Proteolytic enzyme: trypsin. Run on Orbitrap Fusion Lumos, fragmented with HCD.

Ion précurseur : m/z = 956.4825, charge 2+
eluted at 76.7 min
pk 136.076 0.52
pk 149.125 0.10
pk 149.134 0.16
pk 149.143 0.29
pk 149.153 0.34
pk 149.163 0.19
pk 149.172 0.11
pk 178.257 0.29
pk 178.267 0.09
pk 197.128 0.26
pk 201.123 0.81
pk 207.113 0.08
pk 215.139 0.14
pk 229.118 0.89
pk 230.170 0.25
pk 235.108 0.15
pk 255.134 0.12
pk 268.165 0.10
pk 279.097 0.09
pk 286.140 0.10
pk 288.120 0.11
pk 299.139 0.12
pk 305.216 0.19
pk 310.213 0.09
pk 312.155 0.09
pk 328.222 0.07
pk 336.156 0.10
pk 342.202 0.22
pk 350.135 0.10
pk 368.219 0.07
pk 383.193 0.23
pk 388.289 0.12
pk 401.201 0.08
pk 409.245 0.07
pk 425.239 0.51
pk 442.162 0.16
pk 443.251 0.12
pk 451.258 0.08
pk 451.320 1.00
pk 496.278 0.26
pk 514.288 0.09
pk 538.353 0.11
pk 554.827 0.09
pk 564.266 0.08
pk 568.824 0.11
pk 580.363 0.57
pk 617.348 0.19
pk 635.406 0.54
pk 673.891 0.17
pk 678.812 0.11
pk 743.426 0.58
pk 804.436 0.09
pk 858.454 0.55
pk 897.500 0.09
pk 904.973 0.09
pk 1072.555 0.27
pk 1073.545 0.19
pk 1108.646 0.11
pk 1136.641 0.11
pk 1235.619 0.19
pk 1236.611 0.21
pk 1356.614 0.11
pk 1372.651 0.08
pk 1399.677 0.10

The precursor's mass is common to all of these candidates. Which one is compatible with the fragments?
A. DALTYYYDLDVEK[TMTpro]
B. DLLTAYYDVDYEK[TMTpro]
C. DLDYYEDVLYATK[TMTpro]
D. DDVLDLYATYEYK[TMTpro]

Option B.

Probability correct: 0.99
Fragment annotation:
- 451.320: y(1)
- 580.363: y(2)
- 743.426: y(3)
- 858.454: y(4)
- 1072.555: y(6)
- 1235.619: y(7)
- 229.118: b(2)
- 342.202: b(3)
- 443.251: b(4)
- 514.288: b(5)
- 425.239: b(4)-H2O
- 496.278: b(5)-H2O
- 201.123: a(2)
- 197.128: internal LT-H2O
- 207.113: internal AY-CO
- 215.139: internal LT
- 235.108: internal AY
- 279.097: internal YD
- 310.213: internal LLT-H2O
- 328.222: internal LLT
- 336.156: internal TAY
- 442.162: internal YYD
- 136.076: immonium Y
- 305.216: tag ion
- 1236.611: y(7) iso1